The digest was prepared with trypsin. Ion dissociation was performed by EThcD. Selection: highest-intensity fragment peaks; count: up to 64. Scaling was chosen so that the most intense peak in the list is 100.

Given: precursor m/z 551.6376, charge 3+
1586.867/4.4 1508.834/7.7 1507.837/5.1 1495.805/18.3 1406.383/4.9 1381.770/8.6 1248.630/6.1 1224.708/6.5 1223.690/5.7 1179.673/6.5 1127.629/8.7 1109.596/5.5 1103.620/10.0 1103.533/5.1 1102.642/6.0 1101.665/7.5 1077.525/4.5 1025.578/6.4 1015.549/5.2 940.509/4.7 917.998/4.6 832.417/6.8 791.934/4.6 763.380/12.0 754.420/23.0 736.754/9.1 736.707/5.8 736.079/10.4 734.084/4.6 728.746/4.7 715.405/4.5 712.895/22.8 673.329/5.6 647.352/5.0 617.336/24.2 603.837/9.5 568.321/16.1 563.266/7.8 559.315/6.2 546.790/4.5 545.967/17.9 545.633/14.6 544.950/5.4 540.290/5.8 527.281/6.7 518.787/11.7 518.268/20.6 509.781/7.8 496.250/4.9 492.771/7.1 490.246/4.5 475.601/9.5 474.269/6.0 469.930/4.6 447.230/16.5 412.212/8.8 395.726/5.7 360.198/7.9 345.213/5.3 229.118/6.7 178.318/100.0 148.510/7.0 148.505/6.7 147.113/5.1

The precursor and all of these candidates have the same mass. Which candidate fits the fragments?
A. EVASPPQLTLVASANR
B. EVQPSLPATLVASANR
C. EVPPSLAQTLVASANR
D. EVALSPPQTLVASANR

EVPPSLAQTLVASANR, choice C.

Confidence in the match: very strong, 99%
Explained peaks: 229.118 (b2), 360.198 (y3), 447.230 (y4), 475.601 (y14^3), 518.268 (y5), 527.281 (c5), 545.633 (parent-H2O^3), 545.967 (parent-NH3^3), 617.336 (y6), 712.895 (y14^2), 715.405 (z7+H), 754.420 (z15^2), 940.509 (c9), 1015.549 (z10+H), 1127.629 (z11), 1223.690 (c12), 1381.770 (c14), 1495.805 (c15), 1507.837 (z15), 1508.834 (z15+H)